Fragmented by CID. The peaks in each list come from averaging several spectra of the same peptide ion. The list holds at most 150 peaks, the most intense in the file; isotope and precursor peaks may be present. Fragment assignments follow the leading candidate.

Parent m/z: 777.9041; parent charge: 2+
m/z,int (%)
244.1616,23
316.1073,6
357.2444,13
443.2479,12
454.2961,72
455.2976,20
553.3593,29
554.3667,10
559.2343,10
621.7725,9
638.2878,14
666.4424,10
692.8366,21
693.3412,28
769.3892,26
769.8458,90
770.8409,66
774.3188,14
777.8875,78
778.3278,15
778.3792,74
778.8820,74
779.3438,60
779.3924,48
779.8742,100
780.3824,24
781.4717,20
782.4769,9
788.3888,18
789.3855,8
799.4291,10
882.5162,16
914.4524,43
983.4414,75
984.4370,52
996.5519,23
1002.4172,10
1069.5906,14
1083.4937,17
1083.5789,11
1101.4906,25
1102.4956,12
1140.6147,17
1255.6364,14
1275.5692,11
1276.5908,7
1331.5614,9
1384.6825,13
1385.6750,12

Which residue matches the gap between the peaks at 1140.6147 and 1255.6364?
Gap of 115.0217 observed, consistent with residue mass 115.0269 for aspartate (D).

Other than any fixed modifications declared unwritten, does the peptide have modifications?
No, nothing to report.

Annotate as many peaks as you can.
y2 +PK = 244.1616 | y3 +I = 357.2444 | y4 +P = 454.2961 | y5 +V = 553.3593 | y6 +I = 666.4424 | y7 +D = 781.4717 | y8 +T = 882.5162 | y9 +N = 996.5519 | y10 +S = 1083.5789 | y11 +G = 1140.6147 | y12 +D = 1255.6364 | y13 +E = 1384.6825 | y13++ = 692.8366 | b6 = 559.2343 | b8 +NT = 774.3188 | b10 +DI = 1002.4172 | b11 +V = 1101.4906 | b11-H2O = 1083.4937 | precursor-NH3++ = 769.3892 | precursor++ = 777.8875 | y4 13C = 455.2976 | y5 13C = 554.3667 | y13++ 13C = 693.3412 | precursor++ 13C = 778.3792 | precursor++ 13C2 = 778.8820 | precursor++ 13C3 = 779.3924 | y7 13C = 782.4769 | b11 13C = 1102.4956 | y13 13C = 1385.6750

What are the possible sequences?
AVEDGSNTDIVPIPK 0.99

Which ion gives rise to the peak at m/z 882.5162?
The m/z 882.5162 peak is y8, meaning the last 8 residues (TDIVPIPK), charge 1+.

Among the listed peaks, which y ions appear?
y2, y3, y4, y5, y6, y7, y8, y9, y10, y11, y12 and y13.

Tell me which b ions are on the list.
b6, b8, b10 and b11.